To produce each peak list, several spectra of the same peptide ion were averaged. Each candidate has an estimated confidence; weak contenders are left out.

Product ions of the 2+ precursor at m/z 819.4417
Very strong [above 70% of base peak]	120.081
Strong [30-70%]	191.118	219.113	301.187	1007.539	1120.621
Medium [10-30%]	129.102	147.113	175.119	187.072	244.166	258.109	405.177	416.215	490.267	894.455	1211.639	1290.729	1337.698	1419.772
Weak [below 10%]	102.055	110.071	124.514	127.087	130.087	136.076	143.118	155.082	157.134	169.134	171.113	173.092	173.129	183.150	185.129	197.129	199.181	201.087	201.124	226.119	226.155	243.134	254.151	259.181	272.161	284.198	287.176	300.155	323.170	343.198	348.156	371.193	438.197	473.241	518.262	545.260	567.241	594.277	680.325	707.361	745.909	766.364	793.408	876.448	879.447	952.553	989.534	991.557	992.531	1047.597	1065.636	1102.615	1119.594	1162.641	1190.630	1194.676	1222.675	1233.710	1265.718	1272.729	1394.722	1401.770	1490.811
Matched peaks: 102.055: Imm-E; 120.081: Imm-F; 127.087: int. GP-CO; 129.102: y1-H2O; 130.087: y1-NH3; 143.118: int. GI-CO; 147.113: y1; 155.082: int. GP; 171.113: int. GI; 173.092: int. AE-CO; 187.072: int. EG; 191.118: a2; 201.087: int. AE; 219.113: b2; 226.155: y2-H2O; 244.166: y2; 258.109: int. AEG; 284.198: int. GIL; 300.155: int. EGI; 301.187: y3; 348.156: b3; 371.193: int. AEGI; 405.177: b4; 416.215: y4; 490.267: a5; 518.262: b5; 567.241: y5; 680.325: y6; 745.909: y14(2+); 793.408: y7; 876.448: y8-H2O; 894.455: y8; 989.534: y9-H2O; 1007.539: y9; 1102.615: y10-H2O; 1120.621: y10; 1194.676: a11; 1222.675: b11; 1233.710: y11; 1272.729: y12-H2O; 1290.729: y12; 1337.698: b12; 1394.722: b13; 1401.770: y13-H2O; 1419.772: y13; 1490.811: y14
Candidate: FAEGILLTLIEDGPK with a sodium ion in place of a proton (+21.982 Da) (unlocalised)
ID confidence: near certain
Could also be: nothing close
Taxon: Escherichia coli

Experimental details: The sample was prepared from Escherichia coli. Spectra were acquired by HCD fragmentation.